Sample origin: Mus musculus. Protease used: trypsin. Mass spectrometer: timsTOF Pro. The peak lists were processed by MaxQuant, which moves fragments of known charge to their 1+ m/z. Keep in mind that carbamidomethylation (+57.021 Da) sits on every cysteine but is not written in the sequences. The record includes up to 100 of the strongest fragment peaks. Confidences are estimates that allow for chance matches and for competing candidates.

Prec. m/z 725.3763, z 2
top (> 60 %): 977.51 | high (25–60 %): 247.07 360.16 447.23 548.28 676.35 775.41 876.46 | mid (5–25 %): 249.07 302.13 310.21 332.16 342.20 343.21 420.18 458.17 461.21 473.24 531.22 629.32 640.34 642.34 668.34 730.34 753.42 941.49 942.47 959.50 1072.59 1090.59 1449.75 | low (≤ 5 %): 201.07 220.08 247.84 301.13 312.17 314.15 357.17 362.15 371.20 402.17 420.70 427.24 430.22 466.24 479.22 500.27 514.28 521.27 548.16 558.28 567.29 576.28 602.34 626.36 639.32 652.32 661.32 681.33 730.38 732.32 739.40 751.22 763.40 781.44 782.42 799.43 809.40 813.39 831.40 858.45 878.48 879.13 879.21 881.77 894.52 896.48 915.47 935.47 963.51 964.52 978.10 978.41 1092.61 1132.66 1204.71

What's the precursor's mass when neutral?
1448.738 Da [(m/z − 1.00728) × 2].

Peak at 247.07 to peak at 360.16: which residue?
Delta = 113.09; match: leucine or isoleucine (L/I) (residue mass 113.08).

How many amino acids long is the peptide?
Length: 12 residues.

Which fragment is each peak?
247.07 -> b2+; 332.16 -> a3+; 342.20 -> internal-DLL; 360.16 -> b3+; 430.22 -> y7-NH3++; 447.23 -> y3+; 466.24 -> internal-VQTH; 473.24 -> b4+; 548.28 -> y4+; 602.34 -> y10++; 652.32 -> b11++; 676.35 -> y5+; 775.41 -> y6+; 858.45 -> y7-H2O+; 876.46 -> y7+; 959.50 -> y8-H2O+; 977.51 -> y8+; 1072.59 -> y9-H2O+; 1090.59 -> y9+

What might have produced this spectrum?
MDLLTTVQTHYK
ID confidence: 99%